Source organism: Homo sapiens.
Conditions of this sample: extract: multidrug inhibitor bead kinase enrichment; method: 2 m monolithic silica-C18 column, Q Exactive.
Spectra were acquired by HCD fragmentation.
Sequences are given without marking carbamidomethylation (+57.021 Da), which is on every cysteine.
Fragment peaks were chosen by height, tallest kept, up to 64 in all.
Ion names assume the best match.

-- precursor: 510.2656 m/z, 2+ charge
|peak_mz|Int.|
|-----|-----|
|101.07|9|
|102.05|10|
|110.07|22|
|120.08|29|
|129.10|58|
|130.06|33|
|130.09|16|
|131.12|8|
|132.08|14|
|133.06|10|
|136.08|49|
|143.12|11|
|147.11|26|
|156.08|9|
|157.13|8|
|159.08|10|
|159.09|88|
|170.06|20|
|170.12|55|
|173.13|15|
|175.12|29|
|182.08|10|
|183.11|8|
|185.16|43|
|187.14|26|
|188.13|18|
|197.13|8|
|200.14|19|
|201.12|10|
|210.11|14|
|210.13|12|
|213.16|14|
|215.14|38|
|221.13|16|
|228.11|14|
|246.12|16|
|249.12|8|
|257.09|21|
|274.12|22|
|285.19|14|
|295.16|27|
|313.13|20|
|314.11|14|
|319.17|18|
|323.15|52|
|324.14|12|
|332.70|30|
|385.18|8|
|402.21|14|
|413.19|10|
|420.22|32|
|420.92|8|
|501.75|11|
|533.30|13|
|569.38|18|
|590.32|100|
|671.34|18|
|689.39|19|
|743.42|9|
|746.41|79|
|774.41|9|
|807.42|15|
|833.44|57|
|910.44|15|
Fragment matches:
159.09 → Imm-W
175.12 → y(1)+
246.12 → a(2)+
274.12 → b(2)+
313.13 → b(3)-H2O+
319.17 → y(3)+
402.21 → y(4)-H2O+
420.22 → y(4)+
501.75 → parent-NH3++
533.30 → y(5)+
590.32 → y(6)+
689.39 → y(7)+
746.41 → y(8)+
833.44 → y(9)+
Best match: WSGVGLTGSR, probability 99%
Modified residues: none; Calculated monoisotopic mass: 1018.5196 Da; Cleavages seen: 8 of 9; Protein match: Uridine diphosphate glucose pyrophosphatase NUDT14 (NUDT14, O95848); Protein positions: 143-152; Taxon: Homo sapiens; Residues the ladder does not order: G8-S9